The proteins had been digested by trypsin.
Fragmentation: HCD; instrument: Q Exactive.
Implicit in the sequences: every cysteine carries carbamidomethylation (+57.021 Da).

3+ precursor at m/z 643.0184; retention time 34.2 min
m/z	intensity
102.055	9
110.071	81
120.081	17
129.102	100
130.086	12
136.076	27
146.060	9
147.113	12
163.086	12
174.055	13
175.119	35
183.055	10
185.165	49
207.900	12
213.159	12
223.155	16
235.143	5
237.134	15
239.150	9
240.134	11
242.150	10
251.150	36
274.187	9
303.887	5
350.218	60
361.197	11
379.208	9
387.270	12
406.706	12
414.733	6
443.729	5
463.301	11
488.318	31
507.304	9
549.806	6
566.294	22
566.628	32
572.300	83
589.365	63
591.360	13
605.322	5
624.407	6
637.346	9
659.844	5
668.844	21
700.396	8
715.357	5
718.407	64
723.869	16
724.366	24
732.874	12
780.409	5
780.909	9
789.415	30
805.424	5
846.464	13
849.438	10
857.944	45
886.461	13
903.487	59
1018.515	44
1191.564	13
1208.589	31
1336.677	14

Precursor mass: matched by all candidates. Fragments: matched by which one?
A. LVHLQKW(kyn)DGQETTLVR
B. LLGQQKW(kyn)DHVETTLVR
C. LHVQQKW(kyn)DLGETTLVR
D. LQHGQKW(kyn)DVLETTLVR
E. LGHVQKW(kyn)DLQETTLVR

Choose A, LVHLQKW(kyn)DGQETTLVR.

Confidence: 90%
Ions assigned: 102.06 imm E | 110.07 imm H | 175.12 y1 | 185.17 a2 | 213.16 b2 | 223.16 int(HL-CO) | 237.13 int(VH) | 242.15 int(LQ) | 251.15 int(HL) | 274.19 y2 | 350.22 b3 | 379.21 int(HLQ) | 387.27 y3 | 414.73 y7-H2O(2+) | 463.30 b4 | 488.32 y4 | 507.30 int(HLQK) | 572.30 y14(3+) | 589.37 y5 | 591.36 b5 | 605.32 b10(2+) | 637.35 prec-NH3(3+) | 659.84 y11-H2O(2+) | 668.84 y11(2+) | 700.40 y6-H2O | 718.41 y6 | 723.87 y12-H2O(2+) | 724.37 y12-NH3(2+) | 732.87 y12(2+) | 780.41 y13-H2O(2+) | 780.91 y13-NH3(2+) | 789.42 y13(2+) | 846.46 y7 | 849.44 y14-NH3(2+) | 857.94 y14(2+) | 886.46 y8-NH3 | 903.49 y8 | 1018.52 y9 | 1191.56 y10-NH3 | 1208.59 y10 | 1336.68 y11